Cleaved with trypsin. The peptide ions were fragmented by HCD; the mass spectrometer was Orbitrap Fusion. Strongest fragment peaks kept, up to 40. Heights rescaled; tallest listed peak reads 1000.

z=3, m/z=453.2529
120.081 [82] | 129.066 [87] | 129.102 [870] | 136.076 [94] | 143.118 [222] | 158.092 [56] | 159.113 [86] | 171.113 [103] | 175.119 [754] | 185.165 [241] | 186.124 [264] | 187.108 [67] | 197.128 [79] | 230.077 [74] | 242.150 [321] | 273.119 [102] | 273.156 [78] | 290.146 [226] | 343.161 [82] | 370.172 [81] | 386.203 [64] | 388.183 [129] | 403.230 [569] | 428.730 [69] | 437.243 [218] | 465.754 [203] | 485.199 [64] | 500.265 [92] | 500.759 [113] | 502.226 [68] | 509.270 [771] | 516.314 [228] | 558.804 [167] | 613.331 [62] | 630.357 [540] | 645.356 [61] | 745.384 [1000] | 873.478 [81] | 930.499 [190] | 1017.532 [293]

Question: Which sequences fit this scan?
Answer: AGLVSGKDNIIDR (high, 99%)

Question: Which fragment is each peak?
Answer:
129.07  b2
143.12  internal GL-CO
158.09  y1-NH3
159.11  internal VS-CO
171.11  internal GL
175.12  y1
186.12  internal GK
187.11  internal VS
230.08  internal DN
242.15  b3
273.12  y2-NH3
273.16  internal SGK
290.15  y2
343.16  internal DNI
386.20  y3-NH3
388.18  internal SGKD
403.23  y3
428.73  y7-NH3²⁺
437.24  y7²⁺
465.75  y8²⁺
500.27  y9-H2O²⁺
500.76  y9-NH3²⁺
509.27  y9²⁺
516.31  y4
558.80  y10²⁺
613.33  y5-NH3
630.36  y5
745.38  y6
873.48  y7
930.50  y8
1017.53  y9

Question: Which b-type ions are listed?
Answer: b2 and b3.

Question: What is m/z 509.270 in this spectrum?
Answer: Peak m/z 509.270 -> y9²⁺: the last 9 residues (SGKDNIIDR), charge 2+.